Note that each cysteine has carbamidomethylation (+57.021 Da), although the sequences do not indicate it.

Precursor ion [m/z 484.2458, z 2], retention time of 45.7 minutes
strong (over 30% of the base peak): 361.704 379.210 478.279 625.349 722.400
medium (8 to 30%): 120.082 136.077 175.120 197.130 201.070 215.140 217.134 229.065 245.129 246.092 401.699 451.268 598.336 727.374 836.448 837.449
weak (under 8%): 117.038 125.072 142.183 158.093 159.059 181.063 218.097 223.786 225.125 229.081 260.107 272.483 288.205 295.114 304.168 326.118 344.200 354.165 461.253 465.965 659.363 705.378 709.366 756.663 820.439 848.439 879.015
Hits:
* MNPFVGFR (confident)
Elemental formula: C45H66N12O10S
Monoisotopic mass: 966.4746 Da
Cleavages seen: 6 of 7
From protein: Palmitoyltransferase ZDHHC7 (ZDHHC7, Q9NXF8)
Neutral mass: 966.477 Da
Assigned peaks: y6 = 722.400 | y6²⁺ = 361.704 | y4 = 478.279 | y5 = 625.349 | y3 = 379.210 | internal PF-CO = 217.134 | internal PF = 245.129 | b2 = 246.092 | b2-NH3 = 229.065 | y1 = 175.120 | imm F = 120.082 | y7 = 836.448 | y6-NH3 = 705.378 | y4-NH3 = 461.253 | internal PFV = 344.200 | a2 = 218.097 | y1-NH3 = 158.093 | internal FVG = 304.168 | b3-NH3 = 326.118

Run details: The biological material was derived from Homo sapiens. The technique used to fragment the peptides was HCD.